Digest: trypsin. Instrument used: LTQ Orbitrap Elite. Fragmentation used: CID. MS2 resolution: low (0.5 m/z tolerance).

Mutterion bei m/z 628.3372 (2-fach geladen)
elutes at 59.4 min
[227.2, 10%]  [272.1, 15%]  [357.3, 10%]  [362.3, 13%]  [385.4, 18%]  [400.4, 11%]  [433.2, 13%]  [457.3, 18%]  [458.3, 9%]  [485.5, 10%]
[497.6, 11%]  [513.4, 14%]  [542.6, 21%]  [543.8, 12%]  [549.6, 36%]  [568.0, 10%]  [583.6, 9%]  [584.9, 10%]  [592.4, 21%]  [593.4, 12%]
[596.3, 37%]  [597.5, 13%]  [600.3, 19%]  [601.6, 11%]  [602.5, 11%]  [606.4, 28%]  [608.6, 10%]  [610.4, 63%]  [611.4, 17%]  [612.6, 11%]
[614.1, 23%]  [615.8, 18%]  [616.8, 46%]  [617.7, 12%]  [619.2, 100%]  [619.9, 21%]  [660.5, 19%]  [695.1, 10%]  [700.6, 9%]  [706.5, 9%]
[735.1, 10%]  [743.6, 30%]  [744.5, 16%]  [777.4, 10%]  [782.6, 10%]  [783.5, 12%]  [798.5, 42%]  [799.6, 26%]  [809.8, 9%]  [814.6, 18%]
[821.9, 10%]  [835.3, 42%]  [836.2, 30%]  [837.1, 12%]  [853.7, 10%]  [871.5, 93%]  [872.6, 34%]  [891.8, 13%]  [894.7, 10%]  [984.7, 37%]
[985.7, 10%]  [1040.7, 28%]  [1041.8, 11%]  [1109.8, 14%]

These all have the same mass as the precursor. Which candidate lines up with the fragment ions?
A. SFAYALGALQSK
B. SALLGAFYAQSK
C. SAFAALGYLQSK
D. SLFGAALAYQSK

Choice B (SALLGAFYAQSK). In terms of matched b and y ions, the counts are 4 for A, 15 for B, 6 for C and 6 for D.

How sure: 0.99
Fragment assignments: precursor-H2O++ at 619.2; y8+ at 871.5; y5+ at 596.3; y9+ at 984.7; y10++ at 549.6; y8+ 13C at 872.6; y6+ at 743.6; b7+ at 660.5; y7+ at 814.6; b4+ at 385.4; y6+ 13C at 744.5; b6+ at 513.4; b11+ at 1109.8; y5+ 13C at 597.5; y3+ at 362.3; b9+ at 894.7; a4+ at 357.3; a6+ at 485.5; y9+ 13C at 985.7